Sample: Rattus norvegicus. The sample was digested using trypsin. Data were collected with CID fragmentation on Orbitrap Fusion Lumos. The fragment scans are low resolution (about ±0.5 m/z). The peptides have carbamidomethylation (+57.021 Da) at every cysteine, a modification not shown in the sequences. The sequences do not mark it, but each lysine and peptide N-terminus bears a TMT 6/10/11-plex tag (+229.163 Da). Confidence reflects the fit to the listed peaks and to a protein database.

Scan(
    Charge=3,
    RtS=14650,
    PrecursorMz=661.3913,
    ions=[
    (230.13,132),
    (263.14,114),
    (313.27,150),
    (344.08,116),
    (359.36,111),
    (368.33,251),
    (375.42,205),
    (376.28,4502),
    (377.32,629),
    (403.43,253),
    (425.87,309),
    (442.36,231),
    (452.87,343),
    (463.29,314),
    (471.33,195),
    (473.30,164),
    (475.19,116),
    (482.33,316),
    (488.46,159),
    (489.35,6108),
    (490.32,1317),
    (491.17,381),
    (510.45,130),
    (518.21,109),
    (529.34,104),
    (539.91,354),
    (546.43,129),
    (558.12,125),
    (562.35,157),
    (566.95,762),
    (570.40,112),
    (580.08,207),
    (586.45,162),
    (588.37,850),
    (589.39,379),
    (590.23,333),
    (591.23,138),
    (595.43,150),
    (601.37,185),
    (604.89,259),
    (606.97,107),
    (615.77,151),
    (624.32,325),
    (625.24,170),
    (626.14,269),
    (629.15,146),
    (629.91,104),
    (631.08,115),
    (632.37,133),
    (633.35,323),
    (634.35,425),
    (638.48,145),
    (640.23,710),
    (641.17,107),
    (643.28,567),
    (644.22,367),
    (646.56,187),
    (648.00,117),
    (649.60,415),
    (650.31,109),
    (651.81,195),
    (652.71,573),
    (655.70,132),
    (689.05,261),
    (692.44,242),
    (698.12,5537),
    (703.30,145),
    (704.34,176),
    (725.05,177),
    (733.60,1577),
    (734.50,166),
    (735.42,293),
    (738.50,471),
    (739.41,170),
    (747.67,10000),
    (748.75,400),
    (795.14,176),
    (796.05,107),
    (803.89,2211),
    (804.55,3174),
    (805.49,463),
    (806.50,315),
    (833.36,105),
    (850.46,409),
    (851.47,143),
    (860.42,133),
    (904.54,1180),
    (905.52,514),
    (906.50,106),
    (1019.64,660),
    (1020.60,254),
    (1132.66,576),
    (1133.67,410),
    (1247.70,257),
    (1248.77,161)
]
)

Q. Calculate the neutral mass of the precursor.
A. M = (m/z − 1.00728) × 3 = 1981.152 Da.

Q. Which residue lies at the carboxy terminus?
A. Lysine, K.

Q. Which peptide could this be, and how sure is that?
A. VISYLVDLDM[Oxidation]VLK, almost certain

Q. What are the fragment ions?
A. y4++ = 368.33, y1 = 376.28, y1 M+1 = 377.32, y5++ = 425.87, b2 = 442.36, b6++ = 452.87, y6++ = 482.33, y2 = 489.35, y2 M+1 = 490.32, y7++ = 539.91, b8++ = 566.95, y3 = 588.37, b9++ = 624.32, b4 = 692.44, b10++ = 698.12, y4 = 735.42, b11-H2O++ = 738.50, b11++ = 747.67, b12++ = 803.89, y5 = 850.46, y5 M+1 = 851.47, b6 = 904.54, b6 M+1 = 905.52, b7 = 1019.64, b7 M+1 = 1020.60, b8 = 1132.66, b8 M+1 = 1133.67, b9 = 1247.70, b9 M+1 = 1248.77

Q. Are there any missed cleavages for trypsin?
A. Missed cleavages: none.

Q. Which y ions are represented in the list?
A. y1, y2, y3, y4, y5, y6 and y7.

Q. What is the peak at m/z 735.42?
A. The ion at m/z 735.42 is y4, corresponding to the last 4 residues (MVLK), charge 1+.

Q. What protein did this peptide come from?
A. Aldehyde dehydrogenase, mitochondrial (Aldh2, P11884), residues 134 to 146.